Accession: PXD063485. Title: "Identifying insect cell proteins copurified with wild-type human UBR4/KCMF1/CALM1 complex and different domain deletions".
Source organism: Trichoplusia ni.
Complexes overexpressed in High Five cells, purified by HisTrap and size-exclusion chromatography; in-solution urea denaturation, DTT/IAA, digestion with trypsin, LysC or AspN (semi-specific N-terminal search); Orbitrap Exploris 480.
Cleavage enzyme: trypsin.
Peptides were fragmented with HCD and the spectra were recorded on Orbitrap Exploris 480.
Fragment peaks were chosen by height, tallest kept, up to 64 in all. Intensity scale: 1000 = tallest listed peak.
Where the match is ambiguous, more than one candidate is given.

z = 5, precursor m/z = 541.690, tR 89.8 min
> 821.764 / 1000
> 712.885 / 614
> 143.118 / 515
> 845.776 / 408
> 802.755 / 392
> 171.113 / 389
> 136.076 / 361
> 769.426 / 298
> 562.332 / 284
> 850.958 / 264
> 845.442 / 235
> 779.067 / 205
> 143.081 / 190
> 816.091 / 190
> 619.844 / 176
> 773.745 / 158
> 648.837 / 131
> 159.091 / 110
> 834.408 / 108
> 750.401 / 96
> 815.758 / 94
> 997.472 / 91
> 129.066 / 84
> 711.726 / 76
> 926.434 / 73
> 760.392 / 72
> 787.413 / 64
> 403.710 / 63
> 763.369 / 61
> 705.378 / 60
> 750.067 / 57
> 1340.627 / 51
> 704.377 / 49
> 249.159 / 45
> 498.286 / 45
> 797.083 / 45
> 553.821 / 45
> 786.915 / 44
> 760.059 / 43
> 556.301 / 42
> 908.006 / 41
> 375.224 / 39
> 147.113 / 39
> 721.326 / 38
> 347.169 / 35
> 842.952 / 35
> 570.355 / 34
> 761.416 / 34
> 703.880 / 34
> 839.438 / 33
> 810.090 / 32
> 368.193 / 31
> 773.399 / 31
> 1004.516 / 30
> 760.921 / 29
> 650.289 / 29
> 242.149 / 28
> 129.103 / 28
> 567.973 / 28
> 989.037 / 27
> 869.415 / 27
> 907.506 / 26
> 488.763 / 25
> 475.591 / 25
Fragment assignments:
129.066,int. AG
129.103,y1-H2O
136.076,Y immonium
143.081,int. AA
143.118,a2
147.113,y1
159.091,W immonium
171.113,b2
242.149,b3
368.193,b5-H2O
375.224,y9+++
475.591,y11+++
553.821,y9-NH3++
562.332,y9++
619.844,y10++
703.880,y11-H2O++
704.377,y11-NH3++
711.726,y16+++
712.885,y11++
750.067,y17+++
750.401,y17+++ M+1
760.921,y12-NH3++
769.426,y12++
773.745,y18+++
802.755,y19+++
821.764,y20+++
845.442,y21+++
845.776,y21+++ M+1
850.958,y13++
907.506,y14++
908.006,y14++ M+1
989.037,y15++
1004.516,b10
Matches: {"VAAGSADRYLYIWDTTSRRVLYK": "very strong, 99%"}
Modified residues: none
Molecular formula: C123H190N34O35
Calculated monoisotopic mass: 2703.4133 Da
Explained intensity: 76%
Bonds covered: 14 of 22
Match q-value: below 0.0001
Organism: Trichoplusia ni
Precursor neutral mass: 2703.414 Da